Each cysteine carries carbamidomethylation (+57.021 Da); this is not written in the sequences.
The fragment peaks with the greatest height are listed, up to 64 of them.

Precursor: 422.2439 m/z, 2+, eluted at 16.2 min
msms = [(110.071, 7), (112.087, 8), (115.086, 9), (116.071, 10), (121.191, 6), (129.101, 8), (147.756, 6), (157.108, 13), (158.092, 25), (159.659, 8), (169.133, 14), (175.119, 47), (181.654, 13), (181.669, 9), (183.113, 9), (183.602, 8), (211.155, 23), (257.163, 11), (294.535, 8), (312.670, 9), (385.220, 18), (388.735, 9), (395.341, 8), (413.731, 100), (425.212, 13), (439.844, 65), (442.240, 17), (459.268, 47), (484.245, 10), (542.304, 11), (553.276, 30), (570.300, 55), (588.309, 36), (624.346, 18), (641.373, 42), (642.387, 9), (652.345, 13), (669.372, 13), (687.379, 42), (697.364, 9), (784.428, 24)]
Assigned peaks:
175.119  y1 +R
459.268  y4 +GQV
588.309  y5 +E
687.379  y6 +V
385.220  b3 +RVE
442.240  b4 +G
570.300  b5 +Q
669.372  b6 +V
157.108  y1-H2O
158.092  y1-NH3
257.163  y2-NH3
425.212  b4-NH3
553.276  b5-NH3
652.345  b6-NH3
542.304  a5
641.373  a6
413.731  precursor-NH3++
112.087  immonium R-NH3
Proposed peptides: {"RVEGQVR": "almost certain, 99%"}
PTMs: none | Elemental formula: C34H62N14O11 | Calculated mass: 842.4722 Da | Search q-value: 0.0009 | Source protein: Copper-sensing transcriptional repressor RicR (ricR, O07434) | Neutral mass: 842.473 Da | Order not fixed by the main ion series: none

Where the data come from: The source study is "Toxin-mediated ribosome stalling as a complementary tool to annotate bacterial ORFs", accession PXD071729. Species sampled: Mycobacterium tuberculosis H37Rv. The digestion used trypsin. Measurements were performed with Orbitrap Eclipse as the instrument.